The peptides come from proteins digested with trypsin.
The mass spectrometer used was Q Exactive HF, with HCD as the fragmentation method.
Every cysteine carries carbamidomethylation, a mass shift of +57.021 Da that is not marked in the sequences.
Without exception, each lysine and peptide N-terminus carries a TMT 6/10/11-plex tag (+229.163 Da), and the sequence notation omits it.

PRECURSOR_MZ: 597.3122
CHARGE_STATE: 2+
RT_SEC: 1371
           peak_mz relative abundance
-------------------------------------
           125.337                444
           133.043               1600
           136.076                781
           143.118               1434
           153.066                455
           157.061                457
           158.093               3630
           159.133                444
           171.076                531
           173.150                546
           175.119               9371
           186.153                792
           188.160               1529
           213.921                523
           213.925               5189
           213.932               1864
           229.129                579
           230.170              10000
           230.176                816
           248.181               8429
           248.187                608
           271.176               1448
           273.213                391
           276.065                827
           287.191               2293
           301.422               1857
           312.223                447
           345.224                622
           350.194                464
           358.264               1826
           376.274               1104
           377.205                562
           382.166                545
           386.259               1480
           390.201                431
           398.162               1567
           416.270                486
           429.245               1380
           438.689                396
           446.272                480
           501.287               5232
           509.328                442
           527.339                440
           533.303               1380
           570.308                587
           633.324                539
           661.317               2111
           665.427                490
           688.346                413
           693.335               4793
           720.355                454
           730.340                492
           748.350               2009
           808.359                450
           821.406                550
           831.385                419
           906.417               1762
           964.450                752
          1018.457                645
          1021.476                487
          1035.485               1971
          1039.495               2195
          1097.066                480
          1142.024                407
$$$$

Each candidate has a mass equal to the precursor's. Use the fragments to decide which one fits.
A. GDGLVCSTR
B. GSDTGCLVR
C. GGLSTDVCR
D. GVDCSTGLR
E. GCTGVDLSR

Choice D (GVDCSTGLR). Matching the b and y ions to the spectrum gives 2 for A, 2 for B, 2 for C, 12 for D and 2 for E.

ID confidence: very high
Explained peaks: 133.043 [immonium C(cam)] | 158.093 [y1-NH3] | 175.119 [y1] | 230.170 [cleaved tag] | 271.176 [y2-NH3] | 276.065 [internal-DC] | 287.191 [b1] | 345.224 [y3] | 358.264 [a2] | 386.259 [b2] | 429.245 [y4-NH3] | 446.272 [y4] | 501.287 [b3] | 533.303 [y5] | 633.324 [a4] | 661.317 [b4] | 693.335 [y6] | 720.355 [a5] | 730.340 [b5-H2O] | 748.350 [b5] | 808.359 [y7] | 831.385 [b6-H2O] | 906.417 [b7]